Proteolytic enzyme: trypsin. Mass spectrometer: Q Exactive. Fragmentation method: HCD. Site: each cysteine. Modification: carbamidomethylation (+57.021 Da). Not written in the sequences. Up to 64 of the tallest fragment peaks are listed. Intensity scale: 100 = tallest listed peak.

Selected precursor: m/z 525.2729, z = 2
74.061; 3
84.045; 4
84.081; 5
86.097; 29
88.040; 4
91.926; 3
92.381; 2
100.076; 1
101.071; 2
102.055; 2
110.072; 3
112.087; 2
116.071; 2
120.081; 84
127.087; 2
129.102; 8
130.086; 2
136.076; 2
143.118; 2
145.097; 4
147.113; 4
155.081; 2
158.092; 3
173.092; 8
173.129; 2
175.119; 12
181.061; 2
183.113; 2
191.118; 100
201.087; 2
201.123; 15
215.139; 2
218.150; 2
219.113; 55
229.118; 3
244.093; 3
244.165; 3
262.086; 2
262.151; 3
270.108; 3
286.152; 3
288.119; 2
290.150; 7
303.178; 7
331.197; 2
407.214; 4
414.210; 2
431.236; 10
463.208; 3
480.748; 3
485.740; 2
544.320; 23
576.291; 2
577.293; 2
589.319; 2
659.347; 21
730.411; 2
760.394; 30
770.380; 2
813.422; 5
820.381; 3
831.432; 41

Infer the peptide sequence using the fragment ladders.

Neutral precursor mass: 1048.531 Da, from m/z 525.2729 at charge 2+.

y fragments, read from the C-terminus, starting with one water and one proton (19.018):
y1 175.119: +156.101 = R
y2 303.178: +128.059 = Q
y3 431.236: +128.058 = Q
y4 544.320: +113.084 = L/I
y5 659.347: +115.027 = D
y6 760.394: +101.047 = T
y7 831.432: +71.038 = A
From the final y ion to the whole peptide (MH+): 218.11 = a mass that would fit A + F

b series, N-terminal residue first, counted from a proton (1.007):
b2 219.113: +218.106 = a mass that would fit A + F
b3 290.150: +71.037 = A

Combined: <gap 218.106>ATDLQQR. These steps give only the mass of each gap. I and L are not distinguished.

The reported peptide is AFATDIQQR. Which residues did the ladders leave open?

Gap 218.106 -> AF (218.106)
Calculated mass 1048.530 Da; observed 1048.531 Da.

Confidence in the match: 99%
Peak annotations:
191.118 → a2
120.081 → imm. F
219.113 → b2
831.432 → y7
760.394 → y6
86.097 → imm. L/I
544.320 → y4
659.347 → y5
201.123 → int DI-28
175.119 → y1
431.236 → y3
173.092 → int AT
290.150 → b3
303.178 → y2
813.422 → y7-18
407.214 → y7-18^2
84.045 → imm. Q-17
88.040 → imm. D
145.097 → int AT-28
480.748 → y8-18^2
286.152 → y2-17
229.118 → int DI
158.092 → y1-17
270.108 → int ATD-18
74.061 → imm. T
414.210 → y3-17
101.071 → imm. Q
288.119 → int ATD
155.081 → int AT-18
112.087 → imm. R-17